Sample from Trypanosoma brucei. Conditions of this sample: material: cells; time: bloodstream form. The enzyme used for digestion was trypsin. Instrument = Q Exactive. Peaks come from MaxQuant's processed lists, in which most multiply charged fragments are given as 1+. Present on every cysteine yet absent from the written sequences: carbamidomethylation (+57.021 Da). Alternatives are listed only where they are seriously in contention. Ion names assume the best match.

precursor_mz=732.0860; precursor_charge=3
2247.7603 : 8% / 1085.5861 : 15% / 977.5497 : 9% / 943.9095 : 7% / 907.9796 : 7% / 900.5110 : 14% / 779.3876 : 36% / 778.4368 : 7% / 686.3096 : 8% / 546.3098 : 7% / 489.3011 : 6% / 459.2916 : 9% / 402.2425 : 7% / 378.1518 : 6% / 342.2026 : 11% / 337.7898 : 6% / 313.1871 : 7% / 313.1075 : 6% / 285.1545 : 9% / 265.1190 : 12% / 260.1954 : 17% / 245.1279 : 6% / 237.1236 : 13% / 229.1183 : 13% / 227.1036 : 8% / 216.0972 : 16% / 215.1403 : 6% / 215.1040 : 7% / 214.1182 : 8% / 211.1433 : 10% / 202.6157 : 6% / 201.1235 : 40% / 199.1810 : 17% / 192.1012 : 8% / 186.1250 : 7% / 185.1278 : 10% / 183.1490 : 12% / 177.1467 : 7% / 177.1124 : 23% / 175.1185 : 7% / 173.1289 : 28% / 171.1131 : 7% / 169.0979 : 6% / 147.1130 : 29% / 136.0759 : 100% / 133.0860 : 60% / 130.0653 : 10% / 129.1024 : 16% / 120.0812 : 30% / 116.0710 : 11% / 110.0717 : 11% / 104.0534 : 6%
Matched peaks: [(147.1130, "y1"), (260.1954, "y2"), (459.2916, "y4"), (900.5110, "y9"), (1085.5861, "y11"), (778.4368, "y16^2"), (229.1183, "b2"), (342.2026, "b3"), (129.1024, "y1-18"), (201.1235, "a2"), (313.1871, "internal LAQ")]
Candidate: EVLLALAQTGLGQGDAVVAQLK 90%
Modifications: none
Molecular formula: C97H168N26O31
Calculated monoisotopic mass: 2193.2369 Da
Mass error: -0.3 ppm
Matched intensity: 24%
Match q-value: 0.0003
From protein: Coatomer subunit epsilon (Tb11.01.6530, Q381U5)
Residues the ladder does not order: E1-V2, L4-L6, A7-L11, G12-Q13, G14-V18, A19-Q20